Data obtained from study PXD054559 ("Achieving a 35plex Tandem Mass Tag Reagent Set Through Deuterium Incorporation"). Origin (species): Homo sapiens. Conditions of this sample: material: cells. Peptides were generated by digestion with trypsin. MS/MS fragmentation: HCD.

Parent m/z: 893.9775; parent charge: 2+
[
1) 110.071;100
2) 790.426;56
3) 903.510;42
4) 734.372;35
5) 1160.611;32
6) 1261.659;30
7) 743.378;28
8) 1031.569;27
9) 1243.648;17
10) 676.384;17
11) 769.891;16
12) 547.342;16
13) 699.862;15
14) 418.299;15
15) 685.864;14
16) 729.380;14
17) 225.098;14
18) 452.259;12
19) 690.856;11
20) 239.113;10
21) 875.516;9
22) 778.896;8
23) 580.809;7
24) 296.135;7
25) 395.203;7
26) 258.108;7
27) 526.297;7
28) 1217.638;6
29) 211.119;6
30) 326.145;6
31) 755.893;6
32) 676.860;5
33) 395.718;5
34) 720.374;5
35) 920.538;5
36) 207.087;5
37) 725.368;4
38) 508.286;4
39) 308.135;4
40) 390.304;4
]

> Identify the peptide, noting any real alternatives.
[TMTpro]-LEENLQETHSAVL - 99%

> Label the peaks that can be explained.
526.297 (y5); 418.299 (b1); 547.342 (b2); 676.384 (b3); 790.426 (b4); 903.510 (b5); 1031.569 (b6); 1160.611 (b7); 1261.659 (b8); 699.862 (b9^2); 743.378 (b10^2); 778.896 (b11^2); 508.286 (y5-H2O); 1243.648 (b8-H2O); 690.856 (b9-H2O^2); 734.372 (b10-H2O^2); 769.891 (b11-H2O^2); 390.304 (a1); 875.516 (a5); 207.087 (HS-H2O internal); 211.119 (TH-CO internal); 225.098 (HS internal); 239.113 (TH internal); 258.108 (QE internal); 296.135 (HSA internal); 308.135 (THS-H2O internal); 326.145 (THS internal); 395.203 (HSAV internal); 110.071 (immonium H)